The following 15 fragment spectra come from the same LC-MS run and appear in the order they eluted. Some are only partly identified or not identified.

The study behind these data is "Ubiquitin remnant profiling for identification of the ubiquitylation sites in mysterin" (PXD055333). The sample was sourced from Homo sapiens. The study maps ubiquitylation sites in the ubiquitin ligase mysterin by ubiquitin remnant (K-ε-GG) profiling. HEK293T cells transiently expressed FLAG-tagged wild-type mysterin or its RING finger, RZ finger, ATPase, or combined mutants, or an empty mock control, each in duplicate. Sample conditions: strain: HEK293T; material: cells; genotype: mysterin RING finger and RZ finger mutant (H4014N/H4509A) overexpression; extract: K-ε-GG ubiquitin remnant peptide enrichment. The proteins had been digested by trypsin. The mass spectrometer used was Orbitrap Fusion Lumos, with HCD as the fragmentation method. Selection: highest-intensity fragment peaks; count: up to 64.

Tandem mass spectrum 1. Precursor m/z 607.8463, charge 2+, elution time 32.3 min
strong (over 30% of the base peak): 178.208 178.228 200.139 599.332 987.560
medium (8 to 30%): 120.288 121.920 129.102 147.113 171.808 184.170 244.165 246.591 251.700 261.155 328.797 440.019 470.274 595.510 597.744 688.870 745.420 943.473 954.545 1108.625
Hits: {"NLK[+114.0429]NKIENK": 0.45, "NLK[+114.0429]NKLENK": 0.45, "NLKNK[+114.0429]IENK": 0.05}
Observed mass: 1213.678 Da
Marked peaks, assuming the first:
| m/z | ion |
|---|---|
| 147.113 | y(1) +K |
| 261.155 | y(2) +N |
| 745.420 | y(6) |
| 987.560 | y(7) +K[+114.0429] |
| 470.274 | b(3) +NLK[+114.0429] |
| 954.545 | b(7) |
| 129.102 | y(1)-H2O |
| 200.139 | a(2) |
| 599.332 | precursor-NH3++ |

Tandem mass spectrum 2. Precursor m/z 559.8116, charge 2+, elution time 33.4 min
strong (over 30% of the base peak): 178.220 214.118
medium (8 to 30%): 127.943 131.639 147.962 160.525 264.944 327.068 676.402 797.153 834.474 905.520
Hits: {"VNASASSLK[+114.0429]K": 0.80, "VNASASSLKK[+114.0429]": 0.10}
Protein's organism: Homo sapiens
Observed mass: 1117.609 Da
Marked peaks, assuming the first:
| m/z | ion |
|---|---|
| 676.402 | y(5) |
| 834.474 | y(7) +SA |
| 905.520 | y(8) +A |
| 214.118 | b(2) +VN |

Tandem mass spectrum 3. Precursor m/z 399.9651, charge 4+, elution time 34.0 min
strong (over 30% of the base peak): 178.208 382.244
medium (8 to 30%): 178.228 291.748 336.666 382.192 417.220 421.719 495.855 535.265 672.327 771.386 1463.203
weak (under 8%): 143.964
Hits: {"RNEK[+114.0429]IAVHC[+57.0215]TVR": 0.90}
PTMs: a diglycine remnant of ubiquitin on K4 and carbamidomethylation on C9
Share of listed intensity explained: 25%
Protein's organism: Homo sapiens
Observed mass: 1595.831 Da
Residues the ladder does not order: R1-I5, C9-R12
Marked peaks:
| m/z | ion |
|---|---|
| 535.265 | y(4) |
| 672.327 | y(5) +H |
| 336.666 | y(5)++ |
| 771.386 | y(6) +V |
| 421.719 | y(7)++ +A |

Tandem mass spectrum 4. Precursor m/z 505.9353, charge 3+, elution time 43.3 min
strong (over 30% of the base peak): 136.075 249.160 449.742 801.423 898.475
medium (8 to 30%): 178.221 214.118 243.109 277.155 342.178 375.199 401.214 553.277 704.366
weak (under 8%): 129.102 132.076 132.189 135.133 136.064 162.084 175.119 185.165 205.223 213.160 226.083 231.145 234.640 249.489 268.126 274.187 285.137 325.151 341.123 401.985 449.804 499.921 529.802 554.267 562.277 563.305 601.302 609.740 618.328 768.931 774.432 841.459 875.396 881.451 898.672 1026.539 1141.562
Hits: {"YLVNQPPSK[+114.0429]AER": 0.99}
PTMs: a diglycine remnant of ubiquitin on K9
Share of listed intensity explained: 75%
Protein's organism: Homo sapiens
Observed mass: 1514.784 Da
Residues the ladder does not order: Y1-L2, V3-N4, S8-K9, A10-E11
Marked peaks:
| m/z | ion |
|---|---|
| 175.119 | y(1) +R |
| 375.199 | y(3) +AE |
| 704.366 | y(5) +SK[+114.0429] |
| 801.423 | y(6) +P |
| 401.214 | y(6)++ |
| 898.475 | y(7) +P |
| 449.742 | y(7)++ |
| 1026.539 | y(8) +Q |
| 277.155 | b(2) +YL |
| 618.328 | b(5) +VNQ |
| 562.277 | y(9)-NH3++ |
| 601.302 | b(5)-NH3 |
| 881.451 | b(8)-H2O |
| 249.160 | a(2) |
| 185.165 | LV-CO internal |
| 213.160 | LV internal |
| 214.118 | VN internal |
| 243.109 | NQ internal |
| 342.178 | VNQ internal |
| 136.075 | immonium Y |

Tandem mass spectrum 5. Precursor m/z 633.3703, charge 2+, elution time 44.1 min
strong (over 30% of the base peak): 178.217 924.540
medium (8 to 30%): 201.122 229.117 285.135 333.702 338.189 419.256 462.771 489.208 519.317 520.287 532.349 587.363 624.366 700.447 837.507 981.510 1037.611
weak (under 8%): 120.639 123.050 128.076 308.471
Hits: {"EVISHIGK[+114.0429]LR": 0.99}
PTMs: a diglycine remnant of ubiquitin on K8
Share of listed intensity explained: 54%
Protein's organism: Homo sapiens
Observed mass: 1264.726 Da
Residues the ladder does not order: E1-V2, G7-R10
Marked peaks:
| m/z | ion |
|---|---|
| 587.363 | y(4) |
| 700.447 | y(5) +I |
| 837.507 | y(6) +H |
| 419.256 | y(6)++ |
| 924.540 | y(7) +S |
| 462.771 | y(7)++ |
| 1037.611 | y(8) +I |
| 519.317 | y(8)++ |
| 229.117 | b(2) +EV |
| 201.122 | a(2) |
| 624.366 | precursor-H2O++ |

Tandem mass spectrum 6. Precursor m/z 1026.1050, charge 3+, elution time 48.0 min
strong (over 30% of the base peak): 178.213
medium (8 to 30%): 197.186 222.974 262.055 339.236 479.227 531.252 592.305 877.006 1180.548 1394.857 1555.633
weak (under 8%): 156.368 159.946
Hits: {"SSGGK[+114.0429]GGSC[+57.0215]SQAAC[+57.0215]SNSAQGSDESLITC[+57.0215]KA": 0.60, "something unlisted": 0.40}
Observed mass: 3075.293 Da
Marked peaks:
| m/z | ion |
|---|---|
| 479.227 | y(4) |
| 592.305 | y(5) +I |
| 1180.548 | y(11) |
| 531.252 | b(5) |

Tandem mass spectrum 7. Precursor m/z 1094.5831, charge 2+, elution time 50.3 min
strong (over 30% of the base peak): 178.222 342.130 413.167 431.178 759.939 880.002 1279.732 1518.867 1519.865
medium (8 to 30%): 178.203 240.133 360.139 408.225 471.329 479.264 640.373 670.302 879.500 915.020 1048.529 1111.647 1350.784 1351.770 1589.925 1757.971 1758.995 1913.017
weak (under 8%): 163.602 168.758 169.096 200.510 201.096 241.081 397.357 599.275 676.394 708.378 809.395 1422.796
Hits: {"[+42.0106]-SETAPAAPAAPAPAEK[+114.0429]TPVKK": 0.85, "something unlisted": 0.15}
PTMs: acetylation on the N-terminus and a diglycine remnant of ubiquitin on K16
Share of listed intensity explained: 82%
Protein's organism: Homo sapiens
Observed mass: 2187.152 Da
Residues the ladder does not order: S1-T3, P5-A6, P8-A9, P11-A12, P13-T17, P18-K21
Marked peaks:
| m/z | ion |
|---|---|
| 471.329 | y(4) |
| 1111.647 | y(9) |
| 1279.732 | y(11) +PA |
| 640.373 | y(11)++ |
| 1350.784 | y(12) +A |
| 1518.867 | y(14) +PA |
| 759.939 | y(14)++ |
| 1589.925 | y(15) +A |
| 1757.971 | y(17) +PA |
| 879.500 | y(17)++ |
| 915.020 | y(18)++ +A |
| 360.139 | b(3) +[+42.0106]-SET |
| 431.178 | b(4) +A |
| 599.275 | b(6) +PA |
| 670.302 | b(7) +A |
| 1913.017 | y(19)-NH3 |
| 241.081 | b(2)-H2O |
| 342.130 | b(3)-H2O |
| 413.167 | b(4)-H2O |
| 169.096 | AP internal |
| 240.133 | APA internal |
| 408.225 | PAAPA internal |
| 479.264 | PAAPAA internal |
| 880.002 | y(17)++ isotope |
| 1519.865 | y(14) isotope |

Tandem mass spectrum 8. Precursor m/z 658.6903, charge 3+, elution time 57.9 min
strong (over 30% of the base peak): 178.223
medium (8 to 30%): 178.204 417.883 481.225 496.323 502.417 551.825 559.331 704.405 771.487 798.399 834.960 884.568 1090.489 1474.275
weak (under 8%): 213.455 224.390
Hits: {"HPAPPPSNYEILVK[+114.0429]AAR": 0.90}
PTMs: a diglycine remnant of ubiquitin on K14
Share of listed intensity explained: 33%
Protein's organism: Homo sapiens
Observed mass: 1973.049 Da
Residues the ladder does not order: H1-A3, P4-N8, L12-V13, K14-R17
Marked peaks:
| m/z | ion |
|---|---|
| 559.331 | y(4) |
| 771.487 | y(6) +LV |
| 884.568 | y(7) +I |
| 834.960 | y(14)++ |
| 798.399 | b(8) |
| 481.225 | b(9)++ +Y |
| 1090.489 | b(10) +E |

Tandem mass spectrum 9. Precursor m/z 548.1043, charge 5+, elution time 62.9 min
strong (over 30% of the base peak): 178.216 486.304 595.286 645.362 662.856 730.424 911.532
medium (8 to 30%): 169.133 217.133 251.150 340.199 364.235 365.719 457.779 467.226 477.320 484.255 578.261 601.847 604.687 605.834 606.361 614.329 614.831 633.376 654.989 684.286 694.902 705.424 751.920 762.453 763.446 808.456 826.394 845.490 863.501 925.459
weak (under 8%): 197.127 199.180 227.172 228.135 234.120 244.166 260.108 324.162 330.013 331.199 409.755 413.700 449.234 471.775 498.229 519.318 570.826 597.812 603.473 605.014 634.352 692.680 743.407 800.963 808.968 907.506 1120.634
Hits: {"LKPDEGGEVPVLNVSYKPQK[+114.0429]ISPK": 0.85, "something unlisted": 0.15}
PTMs: a diglycine remnant of ubiquitin on K20
Share of listed intensity explained: 21%
Protein's organism: Homo sapiens
Observed mass: 2735.485 Da
Residues the ladder does not order: L1-E8, P10-V11, Y16-K17, P18-I21, P23-K24
Marked peaks:
| m/z | ion |
|---|---|
| 244.166 | y(2) +PK |
| 331.199 | y(3) +S |
| 911.532 | y(7) |
| 601.847 | y(9)++ +YK |
| 645.362 | y(10)++ +S |
| 694.902 | y(11)++ +V |
| 751.920 | y(12)++ +N |
| 808.456 | y(13)++ +L |
| 604.687 | y(15)+++ +PV |
| 826.394 | b(8) |
| 413.700 | b(8)++ |
| 925.459 | b(9) +V |
| 743.407 | y(12)-NH3++ |

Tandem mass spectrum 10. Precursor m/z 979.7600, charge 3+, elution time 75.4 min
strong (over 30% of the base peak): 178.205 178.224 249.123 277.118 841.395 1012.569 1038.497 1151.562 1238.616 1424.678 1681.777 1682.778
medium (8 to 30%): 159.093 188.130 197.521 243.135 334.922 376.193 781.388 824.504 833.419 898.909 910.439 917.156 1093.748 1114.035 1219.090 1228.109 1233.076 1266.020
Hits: {"EFLESQEDYDPC[+57.0215]WSLQEK[+114.0429]YNSR": 0.90}
PTMs: carbamidomethylation on C12 and a diglycine remnant of ubiquitin on K18
Share of listed intensity explained: 58%
Protein's organism: Homo sapiens
Observed mass: 2936.258 Da
Residues the ladder does not order: E1-F2, L3-Y9, P11-C12, K18-Y19, N20-R22
Marked peaks:
| m/z | ion |
|---|---|
| 376.193 | y(3) +NSR |
| 781.388 | y(5) +K[+114.0429]Y |
| 910.439 | y(6) +E |
| 1038.497 | y(7) +Q |
| 1151.562 | y(8) +L |
| 1238.616 | y(9) +S |
| 1424.678 | y(10) +W |
| 1681.777 | y(12) +PC[+57.0215] |
| 841.395 | y(12)++ |
| 898.909 | y(13)++ +D |
| 277.118 | b(2) +EF |
| 1266.020 | y(19)-NH3++ |
| 249.123 | a(2) |
| 243.135 | LE internal |
| 159.093 | immonium W |
| 1682.778 | y(12) isotope |

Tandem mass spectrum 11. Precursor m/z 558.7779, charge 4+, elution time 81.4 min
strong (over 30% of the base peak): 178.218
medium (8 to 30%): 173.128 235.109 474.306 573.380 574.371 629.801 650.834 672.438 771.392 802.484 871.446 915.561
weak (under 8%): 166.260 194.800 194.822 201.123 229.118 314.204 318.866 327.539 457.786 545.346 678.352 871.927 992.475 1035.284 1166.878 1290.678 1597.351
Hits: {"DFIDSLGLLHEQNMAK[+114.0429]MR": 0.60, "something unlisted": 0.40}
Observed mass: 2231.082 Da
Marked peaks:
| m/z | ion |
|---|---|
| 992.475 | y(7) |
| 629.801 | y(9)++ +HE |
| 771.392 | y(12)++ +GLL |
| 871.446 | y(14)++ +SL |
| 235.109 | a(2) |

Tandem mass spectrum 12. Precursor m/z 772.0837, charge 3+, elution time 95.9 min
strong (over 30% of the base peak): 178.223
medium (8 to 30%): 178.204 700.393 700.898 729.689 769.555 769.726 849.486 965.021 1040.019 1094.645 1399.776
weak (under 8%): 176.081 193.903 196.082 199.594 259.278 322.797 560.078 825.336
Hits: {"SAVQTMSPIPAHSLAAFGLFLR": 0.60, "something unlisted": 0.40}
Observed mass: 2313.229 Da
Marked peaks:
| m/z | ion |
|---|---|
| 1094.645 | y(10) |
| 1399.776 | y(13) +PAH |
| 700.393 | y(13)++ |
| 965.021 | y(18)++ |
| 700.898 | y(13)++ isotope |

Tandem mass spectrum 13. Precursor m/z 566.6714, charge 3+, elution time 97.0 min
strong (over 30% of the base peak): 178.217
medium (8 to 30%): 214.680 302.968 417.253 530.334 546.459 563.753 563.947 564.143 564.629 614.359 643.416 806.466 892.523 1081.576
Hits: {"LKNLYFLYLIELR": 0.90}
PTMs: none
Share of listed intensity explained: 34%
Observed mass: 1696.992 Da
Residues the ladder does not order: L1-L7, E11-R13
Marked peaks:
| m/z | ion |
|---|---|
| 417.253 | y(3) +ELR |
| 530.334 | y(4) +I |
| 643.416 | y(5) +L |
| 806.466 | y(6) +Y |
| 892.523 | b(7) |
| 614.359 | b(5)-H2O |

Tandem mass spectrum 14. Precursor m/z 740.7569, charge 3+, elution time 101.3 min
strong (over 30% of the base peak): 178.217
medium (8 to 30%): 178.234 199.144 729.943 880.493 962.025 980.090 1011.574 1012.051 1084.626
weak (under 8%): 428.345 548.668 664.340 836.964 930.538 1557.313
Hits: {"VVVYSNTIQSIIAIIRAM[+15.9949]GR": 0.60, "something unlisted": 0.40}
Observed mass: 2219.249 Da
Marked peaks:
| m/z | ion |
|---|---|
| 880.493 | y(16)++ |
| 962.025 | y(17)++ +Y |
| 199.144 | b(2) +VV |

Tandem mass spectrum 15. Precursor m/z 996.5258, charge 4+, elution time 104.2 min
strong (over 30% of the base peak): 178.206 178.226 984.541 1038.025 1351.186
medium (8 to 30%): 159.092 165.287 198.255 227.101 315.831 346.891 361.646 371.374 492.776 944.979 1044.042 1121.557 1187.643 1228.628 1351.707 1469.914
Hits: {"KNTPFLYDLVM[+15.9949]THALQWPSLTVQWLPEVTKPEGK": 0.60, "something unlisted": 0.40}
Observed mass: 3982.074 Da
Marked peaks:
| m/z | ion |
|---|---|
| 984.541 | y(9) |
| 492.776 | y(9)++ |
| 944.979 | b(16)++ |
| 1038.025 | b(17)++ +W |
| 1121.557 | b(19)-NH3++ |
| 1228.628 | b(21)-NH3++ |
| 227.101 | PE internal |
| 159.092 | immonium W |